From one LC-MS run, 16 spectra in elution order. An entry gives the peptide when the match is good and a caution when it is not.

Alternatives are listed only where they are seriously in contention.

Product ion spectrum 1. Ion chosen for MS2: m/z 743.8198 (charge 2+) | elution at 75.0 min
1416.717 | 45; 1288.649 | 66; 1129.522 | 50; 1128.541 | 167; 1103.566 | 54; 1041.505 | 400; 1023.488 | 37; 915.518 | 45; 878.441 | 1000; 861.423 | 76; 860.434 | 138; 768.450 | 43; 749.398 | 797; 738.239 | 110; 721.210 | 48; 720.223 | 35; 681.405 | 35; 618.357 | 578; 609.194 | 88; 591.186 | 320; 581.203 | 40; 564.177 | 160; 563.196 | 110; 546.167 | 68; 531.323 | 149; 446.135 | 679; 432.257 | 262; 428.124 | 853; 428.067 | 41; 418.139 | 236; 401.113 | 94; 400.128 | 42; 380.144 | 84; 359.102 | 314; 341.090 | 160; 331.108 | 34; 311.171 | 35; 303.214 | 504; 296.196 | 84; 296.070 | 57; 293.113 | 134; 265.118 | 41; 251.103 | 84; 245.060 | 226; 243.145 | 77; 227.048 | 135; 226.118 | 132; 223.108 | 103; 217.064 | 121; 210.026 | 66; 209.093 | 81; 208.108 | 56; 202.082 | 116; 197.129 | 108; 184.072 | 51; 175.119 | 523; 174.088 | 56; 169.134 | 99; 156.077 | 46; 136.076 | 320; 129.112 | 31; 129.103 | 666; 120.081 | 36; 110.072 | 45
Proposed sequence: C[Pyro-carbamidomethyl]TNSYEMSVEKR (confidence 75%); else other (confidence 25%)
Annotation:
ion	m/z
y7	878.441
b4-H2O	428.124
y6	749.398
b4	446.135
y5	618.357
y1	175.119
y2	303.214
y8	1041.505
imm(Y)	136.076
b5-H2O	591.186
b3	359.102
y3	432.257
a4	418.139
b2	245.060
y9	1128.541
b3-H2O	341.090
y4	531.323
y7-H2O	860.434
b2-H2O	227.048
int YE	293.113
a2	217.064
int NS	202.082
b6	738.239
int SY-CO	223.108
b5	609.194
int SY	251.103
int SYE	380.144
int NS-CO	174.088
int NS-H2O	184.072
b6-NH3	721.210
int YE-CO	265.118
a5	581.203
y8-H2O	1023.488
b6-H2O	720.223
a3	331.108
imm(R)	129.112

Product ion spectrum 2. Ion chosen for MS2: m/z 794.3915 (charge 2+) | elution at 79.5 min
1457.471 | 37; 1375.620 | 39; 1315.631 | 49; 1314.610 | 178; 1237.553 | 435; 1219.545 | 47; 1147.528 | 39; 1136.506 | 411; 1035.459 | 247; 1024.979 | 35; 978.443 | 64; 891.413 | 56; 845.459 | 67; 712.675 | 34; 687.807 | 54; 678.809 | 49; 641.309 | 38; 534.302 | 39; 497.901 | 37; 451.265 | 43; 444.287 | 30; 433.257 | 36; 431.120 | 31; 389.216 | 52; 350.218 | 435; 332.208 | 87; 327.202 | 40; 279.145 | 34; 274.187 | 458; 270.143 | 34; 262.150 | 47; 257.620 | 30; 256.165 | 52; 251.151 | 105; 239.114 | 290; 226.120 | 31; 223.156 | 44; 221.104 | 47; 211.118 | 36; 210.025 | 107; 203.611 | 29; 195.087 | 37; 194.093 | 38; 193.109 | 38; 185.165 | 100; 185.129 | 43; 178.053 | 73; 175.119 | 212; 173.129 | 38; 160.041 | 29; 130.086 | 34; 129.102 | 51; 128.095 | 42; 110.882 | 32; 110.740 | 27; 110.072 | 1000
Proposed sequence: VLHTTGSSYFTMSR picked at isotope +1 (confidence 90%)
Elemental formula: C69H107N19O22S | Calculated mass: 1585.7559 Da | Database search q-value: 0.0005 | Organism: Leishmania tarentolae | Order not shown by the fragments: V1-L2, S8-Y9, F10-M12
Annotation:
ion	m/z
imm(H)	110.072
y11	1237.553
b3	350.218
y10	1136.506
int HT	239.114
y9	1035.459
y1	175.119
int LH	251.151
a2	185.165
b3-H2O	332.208
y8	978.443
y7	891.413
y12^2+	687.807
y12-H2O^2+	678.809
y2	262.150
y11-H2O	1219.545
int HT-H2O	221.104
int LH-CO	223.156
b4	451.265
b5-H2O	534.302
y5	641.309
b4-H2O	433.257
int HT-CO	211.118

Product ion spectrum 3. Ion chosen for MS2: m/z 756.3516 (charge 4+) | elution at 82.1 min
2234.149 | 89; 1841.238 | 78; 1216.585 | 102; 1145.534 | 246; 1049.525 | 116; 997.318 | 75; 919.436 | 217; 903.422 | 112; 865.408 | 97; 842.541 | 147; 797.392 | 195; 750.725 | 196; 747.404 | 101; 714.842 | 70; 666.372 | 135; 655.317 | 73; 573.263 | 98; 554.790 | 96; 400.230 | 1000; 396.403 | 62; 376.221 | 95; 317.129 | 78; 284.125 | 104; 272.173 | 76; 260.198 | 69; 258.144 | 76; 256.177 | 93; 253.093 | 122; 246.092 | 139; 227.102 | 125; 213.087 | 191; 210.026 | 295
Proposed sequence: HDYNGPSHRAPITFPDAPEYTNEAGHK picked at isotope +1 (confidence 60%); else other (confidence 40%)
Annotation:
ion	m/z
y10	1145.534
y8	919.436
b14^2+	797.392
b2	253.093
b16^2+	903.422
int PDA	284.125
y10^2+	573.263
y6	655.317
b13-H2O^2+	714.842

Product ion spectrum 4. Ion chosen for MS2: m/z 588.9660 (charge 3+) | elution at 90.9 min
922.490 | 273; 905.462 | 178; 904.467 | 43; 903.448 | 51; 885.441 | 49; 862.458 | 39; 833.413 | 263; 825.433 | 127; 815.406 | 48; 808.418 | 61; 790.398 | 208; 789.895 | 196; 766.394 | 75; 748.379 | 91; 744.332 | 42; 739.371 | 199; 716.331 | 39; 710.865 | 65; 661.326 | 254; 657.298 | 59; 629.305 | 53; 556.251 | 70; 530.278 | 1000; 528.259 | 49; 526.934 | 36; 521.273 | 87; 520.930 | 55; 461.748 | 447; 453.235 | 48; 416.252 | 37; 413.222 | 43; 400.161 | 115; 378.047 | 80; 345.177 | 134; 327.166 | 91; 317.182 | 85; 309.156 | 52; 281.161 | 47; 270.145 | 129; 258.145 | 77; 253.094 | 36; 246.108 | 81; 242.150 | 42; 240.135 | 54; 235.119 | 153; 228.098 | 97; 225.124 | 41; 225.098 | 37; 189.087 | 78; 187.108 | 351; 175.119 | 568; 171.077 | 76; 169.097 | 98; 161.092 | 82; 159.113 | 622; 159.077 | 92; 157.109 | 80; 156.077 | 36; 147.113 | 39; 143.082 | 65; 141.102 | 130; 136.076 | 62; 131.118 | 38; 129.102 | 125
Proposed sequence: VSTGVFDHPPFSYRR (confidence 99%)
Elemental formula: C81H117N23O22 | Calculated mass: 1763.8744 Da | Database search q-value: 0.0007 | Organism: Leishmania tarentolae | Order not shown by the fragments: F6-D7, P10-R14
Annotation:
ion	m/z
y8^2+	530.278
a2	159.113
y1	175.119
y7^2+	461.748
b2	187.108
y7	922.490
y14^2+	833.413
y10^2+	661.326
y13^2+ M+1	790.398
y12^2+	739.371
y13^2+	789.895
y7-NH3	905.462
int HP	235.119
b4	345.177
b3-H2O	270.145
y6	825.433
int FDH	400.161
b2-H2O	169.097
int STG-H2O	228.098
int TG	159.077
int PPFSYR	748.379
b4-H2O	327.166
y8-H2O^2+	521.273
a4	317.182
int ST-CO	161.092
int STG	246.108
y1-H2O	157.109
int ST	189.087
int TGV	258.145
int ST-H2O	171.077
y11^2+	710.865
imm(Y)	136.076
y6-NH3	808.418
int TGV-H2O	240.135
y7-NH3^2+	453.235
y6^2+	413.222
int DH-CO	225.098
int DH	253.094
y13^3+	526.934

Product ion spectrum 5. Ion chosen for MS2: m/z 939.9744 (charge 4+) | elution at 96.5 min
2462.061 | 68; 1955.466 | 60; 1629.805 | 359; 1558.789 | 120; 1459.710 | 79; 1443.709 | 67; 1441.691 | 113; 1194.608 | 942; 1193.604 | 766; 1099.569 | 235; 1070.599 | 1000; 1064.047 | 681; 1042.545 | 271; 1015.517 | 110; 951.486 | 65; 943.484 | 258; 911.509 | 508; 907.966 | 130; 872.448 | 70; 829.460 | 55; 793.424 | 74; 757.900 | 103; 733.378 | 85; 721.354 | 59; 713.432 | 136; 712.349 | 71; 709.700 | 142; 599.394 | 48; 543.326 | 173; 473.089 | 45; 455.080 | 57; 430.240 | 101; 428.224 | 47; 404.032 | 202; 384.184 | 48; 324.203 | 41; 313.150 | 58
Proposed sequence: RSSVIGLDDVGTDGSVAPGASASAAPSSSVRPPSTGTVSR picked at isotope +1 (confidence 90%)
Elemental formula: C154H259N49O60 | Calculated mass: 3754.8722 Da | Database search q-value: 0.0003 | Order not shown by the fragments: R1-V4, G6-L7, T12-S15, G19-A20, S23-A24, P26-S39
Annotation:
ion	m/z
b39^3+	1194.608
y23^2+	1064.047
b17	1629.805
b10	1042.545
b9	943.484
b11	1099.569
b5	543.326
y23^3+	709.700
b7	713.432
y19^2+	907.966
b16	1558.789
b15-H2O	1441.691
y22^2+	1015.517
y15^2+	757.900
b4	430.240
y24^3+	733.378
b15	1459.710
y16^2+	793.424
y18^2+	872.448
y20^2+	951.486
b15-H2O^2+	721.354
int PGAS	313.150

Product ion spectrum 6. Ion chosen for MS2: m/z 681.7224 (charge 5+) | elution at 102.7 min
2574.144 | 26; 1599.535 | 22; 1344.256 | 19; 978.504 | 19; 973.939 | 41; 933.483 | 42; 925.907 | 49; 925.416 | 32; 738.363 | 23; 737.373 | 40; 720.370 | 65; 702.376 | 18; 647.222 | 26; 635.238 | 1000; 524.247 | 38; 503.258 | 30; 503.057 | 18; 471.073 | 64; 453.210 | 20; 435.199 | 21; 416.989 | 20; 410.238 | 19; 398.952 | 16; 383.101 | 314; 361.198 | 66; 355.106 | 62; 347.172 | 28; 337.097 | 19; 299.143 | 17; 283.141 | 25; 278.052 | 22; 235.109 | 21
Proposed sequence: APGGPGSPVKGPGYYAPPMEGEHMRGYTAEWR picked at isotope +2 (confidence 60%); else other (confidence 40%)
Annotation:
ion	m/z
y2	361.198
b9	720.370
y16^2+	973.939
b7	524.247
y15^2+	925.416
b4	283.141

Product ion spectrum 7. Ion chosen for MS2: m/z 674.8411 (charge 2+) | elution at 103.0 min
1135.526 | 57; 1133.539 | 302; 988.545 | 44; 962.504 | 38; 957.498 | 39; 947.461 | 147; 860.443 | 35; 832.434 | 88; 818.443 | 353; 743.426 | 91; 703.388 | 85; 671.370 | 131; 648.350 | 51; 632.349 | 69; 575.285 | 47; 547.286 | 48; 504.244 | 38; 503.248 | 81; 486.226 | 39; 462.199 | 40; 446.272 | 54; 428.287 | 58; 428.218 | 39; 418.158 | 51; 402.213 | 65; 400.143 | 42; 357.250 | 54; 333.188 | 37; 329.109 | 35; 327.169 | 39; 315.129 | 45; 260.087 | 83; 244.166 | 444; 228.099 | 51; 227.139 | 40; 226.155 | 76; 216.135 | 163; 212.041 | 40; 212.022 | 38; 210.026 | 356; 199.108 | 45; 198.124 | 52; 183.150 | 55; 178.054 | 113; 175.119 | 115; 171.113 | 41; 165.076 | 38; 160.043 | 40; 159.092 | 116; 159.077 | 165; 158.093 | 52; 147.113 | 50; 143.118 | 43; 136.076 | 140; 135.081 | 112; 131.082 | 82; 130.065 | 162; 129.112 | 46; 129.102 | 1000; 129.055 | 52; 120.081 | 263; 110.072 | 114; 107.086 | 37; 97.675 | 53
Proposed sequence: ASSN[Deamidated]GIFGADALPK (confidence 99%)
Elemental formula: C59H93N15O21 | Calculated mass: 1347.6670 Da | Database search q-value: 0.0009 | Organism: Leishmania tarentolae | Order not shown by the fragments: A1-S2, S3-N4, G8-D10
Annotation:
ion	m/z
y1-H2O	129.102
y2	244.166
y8	818.443
imm(F)	120.081
b2	159.077
y7	671.370
int SN[Deamidated]G	260.087
a2	131.082
y2-H2O	226.155
y4	428.287
y3	357.250
b5	418.158
b3-H2O	228.099
y1	147.113
int GADA	315.129
y10	988.545
b5-H2O	400.143
y2-NH3	227.139

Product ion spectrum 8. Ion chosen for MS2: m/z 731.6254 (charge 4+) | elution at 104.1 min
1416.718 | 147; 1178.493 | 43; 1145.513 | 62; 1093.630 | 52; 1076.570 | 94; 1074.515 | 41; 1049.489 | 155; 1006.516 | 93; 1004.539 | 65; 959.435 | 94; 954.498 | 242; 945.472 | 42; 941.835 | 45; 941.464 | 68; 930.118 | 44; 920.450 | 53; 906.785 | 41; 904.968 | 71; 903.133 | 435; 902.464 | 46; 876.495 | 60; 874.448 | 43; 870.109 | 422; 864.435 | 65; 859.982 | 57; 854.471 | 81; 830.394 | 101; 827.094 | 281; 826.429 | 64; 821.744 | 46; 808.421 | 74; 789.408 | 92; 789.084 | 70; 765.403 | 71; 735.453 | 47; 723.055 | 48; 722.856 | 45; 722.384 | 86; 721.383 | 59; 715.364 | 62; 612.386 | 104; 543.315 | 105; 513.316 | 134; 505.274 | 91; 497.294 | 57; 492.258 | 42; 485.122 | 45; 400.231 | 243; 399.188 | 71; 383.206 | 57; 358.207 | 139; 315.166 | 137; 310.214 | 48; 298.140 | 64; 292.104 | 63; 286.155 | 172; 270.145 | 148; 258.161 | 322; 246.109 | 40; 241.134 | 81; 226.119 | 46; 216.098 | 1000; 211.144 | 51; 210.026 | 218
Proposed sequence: TNVENAEAGRYVLGRTDAETYVLPQR picked at isotope +1 (confidence 90%)
Elemental formula: C125H200N38O43 | Calculated mass: 2921.4631 Da | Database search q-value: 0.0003 | Organism: Leishmania tarentolae | Order not shown by the fragments: T1-N2, A8-D17, A18-E19, P24-R26
Annotation:
ion	m/z
b2	216.098
y24^3+	903.133
y23^3+	870.109
y22^3+	827.094
y3	400.231
y2-NH3	286.155
b3	315.166
y4	513.316
y5	612.386
y9	1076.570
y19^3+	722.384
y20^3+	765.403
y21^3+	789.084
b3-NH3	298.140
y7	876.495
y3-NH3	383.206
int LP	211.144
int VLP	310.214
int PQ	226.119
b20^2+	1074.515

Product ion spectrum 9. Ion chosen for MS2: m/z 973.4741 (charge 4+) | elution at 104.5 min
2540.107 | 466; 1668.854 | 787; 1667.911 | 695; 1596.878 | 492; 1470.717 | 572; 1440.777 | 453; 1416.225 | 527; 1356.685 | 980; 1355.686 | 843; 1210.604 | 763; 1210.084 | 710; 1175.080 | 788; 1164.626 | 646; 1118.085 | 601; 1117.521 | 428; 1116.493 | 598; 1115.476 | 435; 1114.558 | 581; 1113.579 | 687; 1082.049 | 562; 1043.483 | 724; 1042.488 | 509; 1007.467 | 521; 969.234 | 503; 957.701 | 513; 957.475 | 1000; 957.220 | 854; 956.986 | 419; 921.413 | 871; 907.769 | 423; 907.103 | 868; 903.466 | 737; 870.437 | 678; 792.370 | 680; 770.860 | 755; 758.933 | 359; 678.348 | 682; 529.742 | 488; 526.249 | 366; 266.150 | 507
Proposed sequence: LEAIRDGDTAALELQ[Deamidated]AHAASQADAPVSAGHEAAM[Oxidation]QAER picked at isotope +2 (confidence 75%); else LEAIRDGDTAALELQAHAASQADAPVSAGHEAAM[Oxidation]QAER picked at isotope +3 (confidence 15%)
Organism: Leishmania tarentolae
Annotation (first sequence):
ion	m/z
b13 M+1	1356.685
y8	921.413
b13	1355.686
b23^2+	1175.080
b16	1668.854
b24^2+	1210.604
y15^2+	770.860
b17^2+	903.466
b11	1113.579
b13^2+	678.348
y7	792.370
b8	870.437
b21^2+	1082.049
b29^2+	1416.225
y21^2+	1042.488
y9^2+	529.742

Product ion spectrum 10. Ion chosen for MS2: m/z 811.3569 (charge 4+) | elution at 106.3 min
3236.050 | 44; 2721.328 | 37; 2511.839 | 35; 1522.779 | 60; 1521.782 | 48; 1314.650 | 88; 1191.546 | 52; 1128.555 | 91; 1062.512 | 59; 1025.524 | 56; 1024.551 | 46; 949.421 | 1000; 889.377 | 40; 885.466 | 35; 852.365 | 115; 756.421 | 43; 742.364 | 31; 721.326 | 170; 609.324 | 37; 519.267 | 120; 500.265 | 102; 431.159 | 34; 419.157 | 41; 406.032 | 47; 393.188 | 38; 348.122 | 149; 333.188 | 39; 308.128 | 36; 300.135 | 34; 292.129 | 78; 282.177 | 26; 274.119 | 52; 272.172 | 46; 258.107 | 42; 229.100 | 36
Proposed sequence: DRGGSSGNASSASHTM[Oxidation]NFAAGAELPMSDWASR picked at isotope +1 (confidence 85%); else other (confidence 15%)
Elemental formula: C131H201N43O50S2 | Calculated mass: 3240.3949 Da | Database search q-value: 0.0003 | Organism: Leishmania tarentolae | Order not shown by the fragments: D1-S10, S11-A22, S27-D28, A30-R32
Annotation:
ion	m/z
y8	949.421
y6	721.326
y4	519.267
y7	852.365
y9	1062.512
y10	1191.546
int GAE	258.107
b10	889.377
y3	333.188
int PM	229.100
int PMSD	431.159

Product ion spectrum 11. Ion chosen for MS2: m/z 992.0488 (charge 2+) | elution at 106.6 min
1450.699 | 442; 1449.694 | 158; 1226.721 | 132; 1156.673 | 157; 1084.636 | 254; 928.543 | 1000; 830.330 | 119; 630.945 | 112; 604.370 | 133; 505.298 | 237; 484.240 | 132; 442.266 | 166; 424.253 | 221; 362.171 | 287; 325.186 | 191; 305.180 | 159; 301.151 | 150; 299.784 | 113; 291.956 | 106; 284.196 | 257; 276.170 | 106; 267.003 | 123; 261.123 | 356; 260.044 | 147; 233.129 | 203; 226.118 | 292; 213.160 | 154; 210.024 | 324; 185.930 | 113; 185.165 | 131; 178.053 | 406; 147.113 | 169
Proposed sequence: VLASAAQDAAGVPQVVSISAK picked at isotope +1 (confidence 98%)
Elemental formula: C86H148N24O29 | Calculated mass: 1981.0844 Da | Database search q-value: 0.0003 | Organism: Leishmania tarentolae | Order not shown by the fragments: V1-L2, S4-A5, A6-D8, G11-V12, P13-V15, S17-I18, S19-A20
Annotation:
ion	m/z
y9	928.543
int PQ	226.118
b3	284.196
y11	1084.636
y5	505.298
b5-H2O	424.253
int VPQ	325.186
y1	147.113
b5	442.266
y3	305.180
b2	213.160
int ASAA	301.151
y6	604.370
y13	1226.721
a2	185.165

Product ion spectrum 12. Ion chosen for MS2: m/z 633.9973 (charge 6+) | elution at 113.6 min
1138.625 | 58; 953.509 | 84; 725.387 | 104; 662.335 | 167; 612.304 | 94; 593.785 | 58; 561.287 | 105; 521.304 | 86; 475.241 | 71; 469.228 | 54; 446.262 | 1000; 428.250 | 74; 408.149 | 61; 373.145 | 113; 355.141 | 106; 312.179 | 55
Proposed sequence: TAPLEKAWLYEDGVHPHAEKNPRPLVWTDPTTK picked at isotope +2 (confidence 55%); else other (confidence 45%)
Annotation:
ion	m/z
y4	446.262
y6	662.335
y5	561.287
y4-H2O	428.250
b6-NH3^2+	312.179

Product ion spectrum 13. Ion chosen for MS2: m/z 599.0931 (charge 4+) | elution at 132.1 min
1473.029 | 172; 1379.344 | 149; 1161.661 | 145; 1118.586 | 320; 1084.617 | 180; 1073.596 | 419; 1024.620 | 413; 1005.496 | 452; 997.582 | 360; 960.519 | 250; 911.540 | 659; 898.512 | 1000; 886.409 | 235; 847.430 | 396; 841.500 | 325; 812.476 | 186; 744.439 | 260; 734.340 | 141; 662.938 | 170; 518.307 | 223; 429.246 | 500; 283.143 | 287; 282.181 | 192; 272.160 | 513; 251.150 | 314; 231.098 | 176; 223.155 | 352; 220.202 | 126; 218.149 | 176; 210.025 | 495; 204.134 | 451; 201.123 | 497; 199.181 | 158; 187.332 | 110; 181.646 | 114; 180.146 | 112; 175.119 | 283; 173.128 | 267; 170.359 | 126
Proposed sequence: SALLYRADDLLHIVNRLPGAGK picked at isotope +1 (confidence 90%)
Elemental formula: C107H178N32O30 | Calculated mass: 2391.3387 Da | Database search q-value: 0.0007 | Organism: Leishmania tarentolae | Order not shown by the fragments: S1-L3, L4-D9, L11-H12, N15-L17, P18-A20, G21-K22
Annotation:
ion	m/z
y9	911.540
b3	272.160
y5	429.246
b9	1005.496
y2	204.134
y10	1024.620
b10	1118.586
y8	812.476

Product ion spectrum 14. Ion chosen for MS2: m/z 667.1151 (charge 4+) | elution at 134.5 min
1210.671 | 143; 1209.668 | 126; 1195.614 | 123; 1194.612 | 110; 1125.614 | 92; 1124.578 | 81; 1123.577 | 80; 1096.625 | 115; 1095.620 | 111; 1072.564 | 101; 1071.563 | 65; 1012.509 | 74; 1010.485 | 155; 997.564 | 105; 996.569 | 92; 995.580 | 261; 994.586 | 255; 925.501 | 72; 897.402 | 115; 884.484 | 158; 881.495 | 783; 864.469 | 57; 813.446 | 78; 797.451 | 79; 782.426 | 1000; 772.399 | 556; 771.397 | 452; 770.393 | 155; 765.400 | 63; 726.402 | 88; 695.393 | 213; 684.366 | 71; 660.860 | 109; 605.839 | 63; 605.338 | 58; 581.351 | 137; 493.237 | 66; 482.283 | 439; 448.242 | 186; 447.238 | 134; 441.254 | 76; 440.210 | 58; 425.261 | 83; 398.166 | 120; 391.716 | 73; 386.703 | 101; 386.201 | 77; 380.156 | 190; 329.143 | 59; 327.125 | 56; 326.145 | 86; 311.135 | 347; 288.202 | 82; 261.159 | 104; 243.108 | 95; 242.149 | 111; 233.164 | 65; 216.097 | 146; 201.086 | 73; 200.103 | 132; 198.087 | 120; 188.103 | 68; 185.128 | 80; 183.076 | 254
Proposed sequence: EAQSLDDRIIALQNTLVSNVGHIR picked at isotope +3 (confidence 98%)
Elemental formula: C113H192N36O38 | Calculated mass: 2661.4198 Da | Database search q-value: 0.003 | Organism: Leishmania tarentolae | Order not shown by the fragments: E1-A2, S4-Q13, I23-R24
Annotation:
ion	m/z
y7	782.426
y8	881.495
y4	482.283
b3-H2O	311.135
y9 M+1	995.580
y9	994.586
b2-H2O	183.076
y6	695.393
b9-H2O	1010.485
int QS	216.097
y11 M+1	1210.671
y5	581.351
int AQ	200.103
y11	1209.668
b11-H2O M+1	1195.614
b4-H2O	398.166
int QS-H2O	198.087
y10 M+1	1096.625
b8-H2O	897.402
y10	1095.620
int LQ	242.149
b11-H2O	1194.612
y12-NH3^2+	660.860
int QN	243.108
y3	425.261
y2	288.202
b10-H2O M+1	1124.578
b10-H2O	1123.577
int IA	185.128
y8^2+	441.254
b2	201.086
y7^2+	391.716
int QS-CO	188.103
y11^2+ M+1	605.839
y7-NH3	765.400
b3	329.143
y11^2+	605.338
y8-NH3	864.469

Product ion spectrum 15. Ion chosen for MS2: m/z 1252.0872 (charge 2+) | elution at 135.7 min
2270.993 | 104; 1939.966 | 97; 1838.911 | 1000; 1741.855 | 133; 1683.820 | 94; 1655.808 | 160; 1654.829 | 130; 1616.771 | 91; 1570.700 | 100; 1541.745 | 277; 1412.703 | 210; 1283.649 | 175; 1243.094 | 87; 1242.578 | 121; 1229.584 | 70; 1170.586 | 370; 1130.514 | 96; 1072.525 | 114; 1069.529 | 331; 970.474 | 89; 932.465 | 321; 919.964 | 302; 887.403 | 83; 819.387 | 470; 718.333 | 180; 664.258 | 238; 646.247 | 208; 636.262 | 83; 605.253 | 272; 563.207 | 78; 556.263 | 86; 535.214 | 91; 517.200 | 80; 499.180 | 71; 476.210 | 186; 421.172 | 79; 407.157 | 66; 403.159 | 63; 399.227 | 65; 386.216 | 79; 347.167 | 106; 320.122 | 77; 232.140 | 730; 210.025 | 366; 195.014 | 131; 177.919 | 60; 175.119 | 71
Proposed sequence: GADDGFTPSLEELTHLTLEEDGR picked at isotope +1 (confidence 99%)
Elemental formula: C106H164N28O42 | Calculated mass: 2501.1558 Da | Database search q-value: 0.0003 | Organism: Leishmania tarentolae | Order not shown by the fragments: G1-D4, G5-F6
Annotation:
ion	m/z
y16	1838.911
y2	232.140
y7	819.387
y10	1170.586
y9	1069.529
y8	932.465
y16^2+	919.964
y13	1541.745
y5	605.253
b7	664.258
y12	1412.703
b7-H2O	646.247
y4	476.210
y6	718.333
y11	1283.649
y15	1741.855
y14	1654.829
p-H2O^2+	1242.578
y19^2+	1072.525
y3	347.167
b15	1570.700
y17	1939.966
a6	535.214
y17^2+	970.474
int PSLEE	556.263
a7	636.262
int DGFT	421.172
b6	563.207
int DGF	320.122
y1	175.119
int TPSL	399.227

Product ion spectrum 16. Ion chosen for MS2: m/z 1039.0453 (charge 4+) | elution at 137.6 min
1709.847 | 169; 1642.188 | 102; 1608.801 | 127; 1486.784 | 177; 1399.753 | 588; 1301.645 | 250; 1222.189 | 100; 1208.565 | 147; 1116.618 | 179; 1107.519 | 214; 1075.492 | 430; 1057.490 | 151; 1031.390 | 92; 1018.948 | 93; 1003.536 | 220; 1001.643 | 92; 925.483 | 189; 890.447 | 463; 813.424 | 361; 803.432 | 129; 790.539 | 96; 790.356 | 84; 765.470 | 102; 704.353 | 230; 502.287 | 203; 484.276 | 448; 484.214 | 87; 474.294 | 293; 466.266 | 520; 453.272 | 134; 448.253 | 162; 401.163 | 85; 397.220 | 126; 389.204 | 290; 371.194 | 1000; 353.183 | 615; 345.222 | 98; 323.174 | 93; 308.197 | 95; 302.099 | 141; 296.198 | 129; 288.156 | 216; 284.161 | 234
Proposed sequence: SISTLPALFYERDDTPPLTLAPALTQTRGPDFFSAVSR picked at isotope +2 (confidence 60%); else other (confidence 40%)
Annotation:
ion	m/z
b4-H2O	371.194
b5-H2O	484.276
y7	813.424
a5	474.294
b4	389.204
b3	288.156
b5	502.287
y17^2+	925.483
b15	1709.847
b14	1608.801
int PPL	308.197

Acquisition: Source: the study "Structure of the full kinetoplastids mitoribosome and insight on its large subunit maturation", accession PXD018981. Species in the dataset: Leishmania tarentolae and Trypanosoma cruzi cruzi. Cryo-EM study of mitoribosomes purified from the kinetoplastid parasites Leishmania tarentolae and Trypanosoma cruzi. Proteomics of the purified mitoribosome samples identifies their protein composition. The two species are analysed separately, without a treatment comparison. Enzymatic digestion was performed using trypsin. These are HCD spectra acquired on Q Exactive.